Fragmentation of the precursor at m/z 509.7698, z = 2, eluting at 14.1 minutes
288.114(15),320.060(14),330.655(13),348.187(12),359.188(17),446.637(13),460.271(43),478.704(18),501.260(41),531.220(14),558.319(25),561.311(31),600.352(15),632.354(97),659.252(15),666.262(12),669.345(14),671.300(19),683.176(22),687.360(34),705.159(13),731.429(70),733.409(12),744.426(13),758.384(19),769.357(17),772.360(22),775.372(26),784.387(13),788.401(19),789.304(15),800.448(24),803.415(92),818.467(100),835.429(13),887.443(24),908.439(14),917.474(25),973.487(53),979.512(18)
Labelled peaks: y4 = 460.27; y5 +T = 561.31; y6 +A = 632.35; y7 +V = 731.43; y8 +S = 818.47; b3 +AES = 288.11; b7 = 687.36; b8 +A = 758.38; b9 +E = 887.44; y8-H2O = 800.45; b7-H2O = 669.35; prec-NH3^2+ = 501.26; internal-SVAT = 359.19
Matches: {"AESVATKAEL": "secure, 99%"}
Modifications: none | Precursor error: -9.0 ppm | Share of listed intensity explained: 49% | Bond coverage: 8 of 9 | Protein: A-kinase anchor protein 9 (AKAP9, Q99996) | Residues: 2696-2705 | Species: Homo sapiens

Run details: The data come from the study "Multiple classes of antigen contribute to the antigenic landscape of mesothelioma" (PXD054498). Sample organism: Homo sapiens. Recorded for this sample: material: pleural effusion cells; clinical group: epithelioid malignant pleural mesothelioma; extract: HLA class I peptides (W6/32 immunoprecipitation). The analysis was done without digesting the sample with a protease. Spectra from Bruker Daltonics timsTOF series.